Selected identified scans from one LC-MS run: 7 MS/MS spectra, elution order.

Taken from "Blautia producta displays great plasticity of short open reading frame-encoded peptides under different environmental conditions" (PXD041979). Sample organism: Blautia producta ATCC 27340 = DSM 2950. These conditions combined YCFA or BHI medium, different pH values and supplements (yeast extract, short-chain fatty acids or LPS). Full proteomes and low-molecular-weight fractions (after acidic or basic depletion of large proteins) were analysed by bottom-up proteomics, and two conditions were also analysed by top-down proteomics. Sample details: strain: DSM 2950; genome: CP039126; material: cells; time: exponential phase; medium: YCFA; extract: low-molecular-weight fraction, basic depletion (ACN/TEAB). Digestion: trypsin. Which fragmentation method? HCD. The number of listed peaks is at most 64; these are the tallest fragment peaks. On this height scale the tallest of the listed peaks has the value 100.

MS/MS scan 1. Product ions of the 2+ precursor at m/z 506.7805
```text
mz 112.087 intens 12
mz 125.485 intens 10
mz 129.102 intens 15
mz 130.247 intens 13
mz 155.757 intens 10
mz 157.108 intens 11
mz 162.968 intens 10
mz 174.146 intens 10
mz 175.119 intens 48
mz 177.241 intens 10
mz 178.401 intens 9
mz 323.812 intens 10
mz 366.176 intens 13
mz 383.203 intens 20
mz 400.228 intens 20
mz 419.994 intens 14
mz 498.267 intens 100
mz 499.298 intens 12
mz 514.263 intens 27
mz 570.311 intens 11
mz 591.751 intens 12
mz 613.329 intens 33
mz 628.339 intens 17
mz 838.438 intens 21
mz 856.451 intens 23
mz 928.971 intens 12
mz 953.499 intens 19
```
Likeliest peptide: RVEEVPQR, probability 99%
Elemental formula: C42H73N15O14 | Calculated mass: 1011.5461 Da | Taxon: Blautia producta
Fragment ions:
- 175.12: y1 +R
- 400.23: y3 +PQ
- 499.30: y4 +V
- 628.34: y5 +E
- 856.45: y7 +VE
- 514.26: b4
- 613.33: b5 +V
- 838.44: b7 +PQ
- 157.11: y1-H2O
- 383.20: y3-NH3
- 498.27: p-NH3^2
- 112.09: R-NH3 immonium

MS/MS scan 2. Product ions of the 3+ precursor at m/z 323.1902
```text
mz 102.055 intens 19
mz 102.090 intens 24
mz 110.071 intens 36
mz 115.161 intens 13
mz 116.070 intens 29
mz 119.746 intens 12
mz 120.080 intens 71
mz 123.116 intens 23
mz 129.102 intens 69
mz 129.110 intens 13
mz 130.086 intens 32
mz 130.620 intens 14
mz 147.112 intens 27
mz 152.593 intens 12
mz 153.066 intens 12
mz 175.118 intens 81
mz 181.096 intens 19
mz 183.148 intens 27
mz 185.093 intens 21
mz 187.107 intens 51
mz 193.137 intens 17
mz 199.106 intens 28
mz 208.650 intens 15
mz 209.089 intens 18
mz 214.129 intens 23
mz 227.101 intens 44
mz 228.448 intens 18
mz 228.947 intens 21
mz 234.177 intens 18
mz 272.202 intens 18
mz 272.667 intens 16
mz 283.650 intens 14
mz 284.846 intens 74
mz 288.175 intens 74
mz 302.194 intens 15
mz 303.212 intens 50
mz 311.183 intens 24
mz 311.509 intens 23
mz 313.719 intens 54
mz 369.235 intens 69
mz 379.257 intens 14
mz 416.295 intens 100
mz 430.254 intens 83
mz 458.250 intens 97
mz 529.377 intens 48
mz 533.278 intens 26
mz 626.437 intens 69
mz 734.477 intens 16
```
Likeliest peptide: DPEPILKR, probability 99%
Elemental formula: C43H74N12O13 | Calculated mass: 966.5498 Da | Taxon: Blautia producta
Fragment ions:
- 175.12: y1 +R
- 303.21: y2 +K
- 416.30: y3 +L
- 208.65: y3^2
- 529.38: y4 +I
- 626.44: y5 +P
- 313.72: y5^2
- 284.85: y7^3 +PE
- 369.24: y6-H2O^2
- 185.09: a2
- 102.06: E immonium

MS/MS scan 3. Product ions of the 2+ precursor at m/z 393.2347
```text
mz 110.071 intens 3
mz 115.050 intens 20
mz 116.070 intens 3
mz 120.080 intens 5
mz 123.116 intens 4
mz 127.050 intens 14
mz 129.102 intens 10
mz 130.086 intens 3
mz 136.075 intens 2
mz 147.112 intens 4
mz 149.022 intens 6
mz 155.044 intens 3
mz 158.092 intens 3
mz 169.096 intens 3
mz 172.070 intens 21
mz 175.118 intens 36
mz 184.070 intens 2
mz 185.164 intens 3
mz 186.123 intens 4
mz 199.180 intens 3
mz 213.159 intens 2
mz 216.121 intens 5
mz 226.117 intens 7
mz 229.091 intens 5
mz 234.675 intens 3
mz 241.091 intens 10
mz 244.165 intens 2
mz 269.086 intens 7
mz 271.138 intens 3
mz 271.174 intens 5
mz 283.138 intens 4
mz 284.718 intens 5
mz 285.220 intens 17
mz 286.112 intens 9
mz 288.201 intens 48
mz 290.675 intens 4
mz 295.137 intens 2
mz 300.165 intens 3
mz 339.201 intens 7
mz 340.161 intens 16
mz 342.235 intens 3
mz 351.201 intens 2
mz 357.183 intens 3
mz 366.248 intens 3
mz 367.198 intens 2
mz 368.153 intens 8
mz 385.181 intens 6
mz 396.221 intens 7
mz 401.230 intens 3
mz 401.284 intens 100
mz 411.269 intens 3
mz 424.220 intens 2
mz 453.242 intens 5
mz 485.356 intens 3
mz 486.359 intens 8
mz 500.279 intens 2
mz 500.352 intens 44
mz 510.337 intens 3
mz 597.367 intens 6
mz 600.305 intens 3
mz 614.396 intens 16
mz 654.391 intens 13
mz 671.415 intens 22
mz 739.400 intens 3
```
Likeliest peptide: GGGNVLIR, probability 99%
Elemental formula: C33H60N12O10 | Calculated mass: 784.4555 Da
Fragment ions:
- 175.12: y1 +R
- 288.20: y2 +I
- 401.28: y3 +L
- 500.35: y4 +V
- 614.40: y5 +N
- 671.42: y6 +G
- 115.05: b2 +GG
- 172.07: b3 +G
- 286.11: b4 +N
- 385.18: b5 +V
- 158.09: y1-NH3
- 271.17: y2-NH3
- 597.37: y5-NH3
- 654.39: y6-NH3
- 269.09: b4-NH3
- 368.15: b5-NH3
- 185.16: int. VL-CO
- 213.16: int. VL
- 229.09: int. GGN
- 271.14: int. GNV

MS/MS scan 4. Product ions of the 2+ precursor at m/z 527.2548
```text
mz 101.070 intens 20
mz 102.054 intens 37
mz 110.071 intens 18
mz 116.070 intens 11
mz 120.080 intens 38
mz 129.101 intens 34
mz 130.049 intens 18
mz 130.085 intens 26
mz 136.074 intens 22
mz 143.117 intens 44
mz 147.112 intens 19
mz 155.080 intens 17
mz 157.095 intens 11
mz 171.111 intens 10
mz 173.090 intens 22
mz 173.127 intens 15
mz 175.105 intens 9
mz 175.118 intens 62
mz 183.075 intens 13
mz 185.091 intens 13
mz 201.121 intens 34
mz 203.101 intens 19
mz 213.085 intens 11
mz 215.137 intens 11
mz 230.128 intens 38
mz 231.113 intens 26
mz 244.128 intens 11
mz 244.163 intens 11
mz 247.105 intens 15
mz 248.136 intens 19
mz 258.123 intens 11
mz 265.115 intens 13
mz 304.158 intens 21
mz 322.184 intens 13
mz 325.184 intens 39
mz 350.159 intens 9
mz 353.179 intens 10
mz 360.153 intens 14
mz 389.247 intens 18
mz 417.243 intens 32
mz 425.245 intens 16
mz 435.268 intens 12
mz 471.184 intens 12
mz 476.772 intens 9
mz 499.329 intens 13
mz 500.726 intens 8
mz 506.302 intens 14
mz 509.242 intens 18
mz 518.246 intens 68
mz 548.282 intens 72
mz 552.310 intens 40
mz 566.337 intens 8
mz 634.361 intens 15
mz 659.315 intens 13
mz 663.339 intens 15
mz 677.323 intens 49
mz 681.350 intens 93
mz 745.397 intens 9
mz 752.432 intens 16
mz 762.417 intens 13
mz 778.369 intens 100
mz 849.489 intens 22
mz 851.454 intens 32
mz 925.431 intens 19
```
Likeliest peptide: QFTEMIER, probability 99%
Elemental formula: C45H72N12O15S | Calculated mass: 1052.4961 Da | Taxon: Blautia producta
Fragment ions:
- 175.12: y1 +R
- 304.16: y2 +E
- 417.24: y3 +I
- 548.28: y4 +M
- 677.32: y5 +E
- 778.37: y6 +T
- 925.43: y7 +F
- 659.32: y5-H2O
- 258.12: b2-H2O
- 360.15: b3-NH3
- 101.07: a1
- 248.14: a2
- 518.25: p-H2O^2
- 102.05: E immonium
- 120.08: F immonium
Further peaks fit a co-eluting peptide: EAGIEYTIR, 2+, precursor 526.27. Ions: y3 389.25, y4 552.31, y5 681.35, y7 851.45

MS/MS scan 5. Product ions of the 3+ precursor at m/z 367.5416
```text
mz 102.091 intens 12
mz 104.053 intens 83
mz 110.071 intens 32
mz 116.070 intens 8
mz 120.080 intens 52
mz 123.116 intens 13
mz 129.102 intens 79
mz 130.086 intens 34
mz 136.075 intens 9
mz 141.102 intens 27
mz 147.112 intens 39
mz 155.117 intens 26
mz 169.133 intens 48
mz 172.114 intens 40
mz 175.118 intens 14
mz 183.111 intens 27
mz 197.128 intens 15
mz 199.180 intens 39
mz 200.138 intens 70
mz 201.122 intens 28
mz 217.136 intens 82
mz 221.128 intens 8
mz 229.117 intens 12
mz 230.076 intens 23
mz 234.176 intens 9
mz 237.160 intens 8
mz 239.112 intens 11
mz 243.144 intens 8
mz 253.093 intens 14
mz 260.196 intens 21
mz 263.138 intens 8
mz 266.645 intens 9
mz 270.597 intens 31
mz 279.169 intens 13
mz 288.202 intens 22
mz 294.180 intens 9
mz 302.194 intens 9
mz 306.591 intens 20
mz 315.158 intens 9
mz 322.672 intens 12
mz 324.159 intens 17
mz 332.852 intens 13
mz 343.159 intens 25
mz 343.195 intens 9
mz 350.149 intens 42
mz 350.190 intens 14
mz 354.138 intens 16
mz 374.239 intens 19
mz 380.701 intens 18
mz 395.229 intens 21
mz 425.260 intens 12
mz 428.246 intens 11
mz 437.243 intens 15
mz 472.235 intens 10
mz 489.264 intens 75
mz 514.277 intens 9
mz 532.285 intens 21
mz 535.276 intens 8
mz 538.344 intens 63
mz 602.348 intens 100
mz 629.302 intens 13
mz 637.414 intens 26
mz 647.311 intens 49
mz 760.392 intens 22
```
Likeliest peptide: NILIDHTFK, probability 99%
Elemental formula: C51H81N13O14 | Calculated mass: 1099.6026 Da | Taxon: Blautia producta
Fragment ions:
- 147.11: y1 +K
- 294.18: y2 +F
- 395.23: y3 +T
- 532.29: y4 +H
- 266.65: y4^2
- 647.31: y5 +D
- 324.16: y5^2
- 760.39: y6 +I
- 380.70: y6^2
- 437.24: y7^2 +L
- 129.10: y1-H2O
- 130.09: y1-NH3
- 514.28: y4-H2O
- 629.30: y5-H2O
- 200.14: a2
- 354.14: int. DHT
- 110.07: H immonium
- 120.08: F immonium

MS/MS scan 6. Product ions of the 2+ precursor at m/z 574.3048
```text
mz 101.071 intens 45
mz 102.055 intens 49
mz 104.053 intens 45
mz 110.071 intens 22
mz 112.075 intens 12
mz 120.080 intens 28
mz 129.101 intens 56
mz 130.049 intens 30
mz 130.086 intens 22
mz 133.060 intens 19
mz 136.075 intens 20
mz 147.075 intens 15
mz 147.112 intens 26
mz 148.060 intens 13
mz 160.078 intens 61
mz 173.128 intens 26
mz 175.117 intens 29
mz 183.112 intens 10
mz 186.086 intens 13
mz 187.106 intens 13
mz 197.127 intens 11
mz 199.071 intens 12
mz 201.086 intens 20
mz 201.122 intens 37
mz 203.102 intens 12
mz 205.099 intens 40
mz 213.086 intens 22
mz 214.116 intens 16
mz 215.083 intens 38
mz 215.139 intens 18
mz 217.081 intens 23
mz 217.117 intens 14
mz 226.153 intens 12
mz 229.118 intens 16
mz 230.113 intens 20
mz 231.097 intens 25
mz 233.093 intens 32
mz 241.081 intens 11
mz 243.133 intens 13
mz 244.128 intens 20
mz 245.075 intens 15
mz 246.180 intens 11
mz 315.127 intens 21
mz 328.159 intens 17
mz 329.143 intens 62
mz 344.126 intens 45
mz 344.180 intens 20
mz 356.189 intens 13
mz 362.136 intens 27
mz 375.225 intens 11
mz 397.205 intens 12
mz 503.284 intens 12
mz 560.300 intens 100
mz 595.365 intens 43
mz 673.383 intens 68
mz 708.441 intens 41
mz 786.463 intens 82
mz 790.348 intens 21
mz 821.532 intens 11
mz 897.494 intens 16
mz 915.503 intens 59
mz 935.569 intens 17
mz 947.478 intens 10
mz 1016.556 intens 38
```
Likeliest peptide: MTELLGQEVK, probability 99%
Elemental formula: C49H86N12O17S | Calculated mass: 1146.5955 Da | Taxon: Blautia producta
Fragment ions:
- 147.11: y1 +K
- 246.18: y2 +V
- 375.23: y3 +E
- 503.28: y4 +Q
- 560.30: y5 +G
- 673.38: y6 +L
- 786.46: y7 +L
- 915.50: y8 +E
- 1016.56: y9 +T
- 233.09: b2 +MT
- 362.14: b3 +E
- 129.10: y1-H2O
- 130.09: y1-NH3
- 897.49: y8-H2O
- 215.08: b2-H2O
- 344.13: b3-H2O
- 205.10: a2
- 315.13: int. GQE
- 344.18: int. TEL
- 101.07: Q immonium
- 102.06: E immonium
- 104.05: M immonium

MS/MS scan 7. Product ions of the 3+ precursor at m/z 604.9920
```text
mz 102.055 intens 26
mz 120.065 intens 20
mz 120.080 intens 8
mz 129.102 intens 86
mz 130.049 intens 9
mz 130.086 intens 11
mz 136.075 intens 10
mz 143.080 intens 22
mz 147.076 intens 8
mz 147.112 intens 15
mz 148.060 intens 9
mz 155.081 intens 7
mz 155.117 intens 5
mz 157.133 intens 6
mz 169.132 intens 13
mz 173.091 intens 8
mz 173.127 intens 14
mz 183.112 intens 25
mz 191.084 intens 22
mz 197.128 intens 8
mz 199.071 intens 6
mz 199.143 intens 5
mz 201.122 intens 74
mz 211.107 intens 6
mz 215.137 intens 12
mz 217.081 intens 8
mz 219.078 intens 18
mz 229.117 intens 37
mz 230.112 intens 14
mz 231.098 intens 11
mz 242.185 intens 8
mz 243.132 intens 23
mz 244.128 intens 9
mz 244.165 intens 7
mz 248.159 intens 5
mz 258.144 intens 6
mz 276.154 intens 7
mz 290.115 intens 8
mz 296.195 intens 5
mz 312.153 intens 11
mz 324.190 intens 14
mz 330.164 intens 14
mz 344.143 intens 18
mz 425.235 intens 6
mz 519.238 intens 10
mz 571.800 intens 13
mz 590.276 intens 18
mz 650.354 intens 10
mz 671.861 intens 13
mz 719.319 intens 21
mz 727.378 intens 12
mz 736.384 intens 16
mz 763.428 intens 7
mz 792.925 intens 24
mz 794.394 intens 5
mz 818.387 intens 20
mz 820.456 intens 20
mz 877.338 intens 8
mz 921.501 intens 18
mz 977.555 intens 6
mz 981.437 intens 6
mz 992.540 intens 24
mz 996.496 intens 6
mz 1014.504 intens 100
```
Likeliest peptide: EVLESLKPVVEANEEK, probability 99%
Elemental formula: C79H133N19O29 | Calculated mass: 1811.9517 Da | Taxon: Blautia producta
Fragment ions:
- 147.11: y1 +K
- 276.15: y2 +E
- 519.24: y4 +NE
- 590.28: y5 +A
- 719.32: y6 +E
- 818.39: y7 +V
- 1014.50: y9 +PV
- 571.80: y10^2 +K
- 671.86: y12^2 +SL
- 736.38: y13^2 +E
- 792.93: y14^2 +L
- 229.12: b2 +EV
- 129.10: y1-H2O
- 130.09: y1-NH3
- 258.14: y2-H2O
- 996.50: y9-H2O
- 727.38: y13-H2O^2
- 211.11: b2-H2O
- 324.19: b3-H2O
- 977.56: b9-H2O
- 102.06: a1
- 201.12: a2
- 169.13: int. PV-CO
- 197.13: int. PV
- 199.07: int. ES-H2O
- 199.14: int. VV
- 215.14: int. LE-CO
- 217.08: int. ES
- 242.19: int. LK
- 243.13: int. LE
- 296.20: int. PVV
- 312.15: int. LES-H2O
- 330.16: int. LES
- 425.24: int. PVVE
Further peaks fit a co-eluting peptide: SMATGLATMVTK, 2+, precursor 605.82. Ions: b2 219.08, y2 248.16, b3 290.12, y6 650.35, y8 820.46, y9 921.50, y10 992.54